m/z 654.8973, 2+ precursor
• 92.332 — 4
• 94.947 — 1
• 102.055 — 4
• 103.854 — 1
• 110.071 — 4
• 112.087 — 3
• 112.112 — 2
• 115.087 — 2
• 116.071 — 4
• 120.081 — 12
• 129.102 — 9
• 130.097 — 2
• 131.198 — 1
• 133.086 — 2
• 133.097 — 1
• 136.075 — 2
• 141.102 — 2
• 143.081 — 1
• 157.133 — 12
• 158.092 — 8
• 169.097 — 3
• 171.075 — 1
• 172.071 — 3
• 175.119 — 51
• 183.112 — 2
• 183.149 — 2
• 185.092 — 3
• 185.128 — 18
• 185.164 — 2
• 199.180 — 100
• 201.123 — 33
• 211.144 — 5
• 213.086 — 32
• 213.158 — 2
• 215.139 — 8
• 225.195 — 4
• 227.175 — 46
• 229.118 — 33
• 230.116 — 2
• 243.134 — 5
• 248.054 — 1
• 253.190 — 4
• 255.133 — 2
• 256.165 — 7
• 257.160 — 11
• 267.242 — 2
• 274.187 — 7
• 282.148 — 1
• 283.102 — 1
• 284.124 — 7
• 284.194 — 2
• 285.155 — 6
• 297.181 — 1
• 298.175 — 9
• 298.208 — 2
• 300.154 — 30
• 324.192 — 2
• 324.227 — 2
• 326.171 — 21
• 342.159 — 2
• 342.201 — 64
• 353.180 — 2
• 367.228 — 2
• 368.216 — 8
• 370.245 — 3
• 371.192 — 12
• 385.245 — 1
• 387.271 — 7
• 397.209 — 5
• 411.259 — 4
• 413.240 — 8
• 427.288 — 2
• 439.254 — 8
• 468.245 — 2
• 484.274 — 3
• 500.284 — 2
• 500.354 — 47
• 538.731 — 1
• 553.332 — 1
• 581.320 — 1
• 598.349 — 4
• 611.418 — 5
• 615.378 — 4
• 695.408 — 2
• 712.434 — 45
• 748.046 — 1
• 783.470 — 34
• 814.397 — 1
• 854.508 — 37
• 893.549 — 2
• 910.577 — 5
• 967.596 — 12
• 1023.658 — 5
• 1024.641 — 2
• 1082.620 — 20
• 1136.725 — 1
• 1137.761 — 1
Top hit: LLDLAAPDIIVR
Match confidence: 99%
Runners-up: none
Modifications: none
Chemical formula: C60H105N15O17
Calculated mass: 1307.7813 Da
Mass error: -0.9 ppm
Explained intensity: 81%
Backbone bonds with an ion: 11 of 11
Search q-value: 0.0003
Marked peaks:
imm. R-17 112.087
AA-28 internal 115.087
AP-28 internal 141.102
AA internal 143.081
LA-28 internal 157.133
y1-17 158.092
AP internal 169.097
y1 175.119
PD-28 internal 185.092
LA internal 185.128
IV-28 internal 185.164
a2 199.180
LD-28 internal 201.123
PD internal 213.086
IV internal 213.158
b2 227.175
LD internal 229.118
LAA internal 256.165
y2-17 257.160
y2 274.187
APD internal 284.124
DLA internal 300.154
b3-18 324.192
PDI internal 326.171
b3 342.201
y3-17 370.245
DLAA internal 371.192
y3 387.271
APDI internal 397.209
LDLA internal 413.240
PDII internal 439.254
y4 500.354
y11^2+ 598.349
y5 615.378
y6-17 695.408
y6 712.434
y7 783.470
y8 854.508
y9 967.596
y10 1082.620

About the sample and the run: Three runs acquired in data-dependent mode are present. The protease used was trypsin. Precursor fragmentation: HCD.